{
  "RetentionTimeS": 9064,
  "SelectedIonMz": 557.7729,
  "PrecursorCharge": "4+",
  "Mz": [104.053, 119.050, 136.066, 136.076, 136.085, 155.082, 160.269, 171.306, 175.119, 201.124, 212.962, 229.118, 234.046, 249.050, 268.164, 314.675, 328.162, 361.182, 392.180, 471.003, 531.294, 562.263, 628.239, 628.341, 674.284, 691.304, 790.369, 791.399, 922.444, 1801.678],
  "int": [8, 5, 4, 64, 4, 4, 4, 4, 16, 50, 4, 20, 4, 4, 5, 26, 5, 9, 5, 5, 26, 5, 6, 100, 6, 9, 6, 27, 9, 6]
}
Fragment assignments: 175.119 is y1+, 361.182 is y3+, 531.294 is y5+, 628.341 is y6+, 314.675 is y6++, 791.399 is y7+, 922.444 is y8+, 229.118 is b2+, 392.180 is b3+, 691.304 is b6+, 790.369 is b7+, 674.284 is b6-NH3+, 201.124 is a2+, 155.082 is internal PG, 268.164 is internal PGI, 328.162 is internal NNV, 104.053 is M immonium, 136.076 is Y immonium
ID: DLYANNVLSGGTTMYPGIADR 0.99
Modified residues: none | Elemental formula: C96H150N26O33S | Precursor mass error: +2.0 ppm | Stretches of unproven order: D1-L2, A4-N6, L8-T13, G17-I18, A19-D20

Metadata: Sample from Homo sapiens. Recorded for this sample: material: prostate tissue, FFPE radical prostatectomy; extract: whole cell protein extract, FASP digest; method: super-SILAC spike-in, SAX fractionation, Q Exactive. The digest was prepared with trypsin. The method of fragmentation was HCD.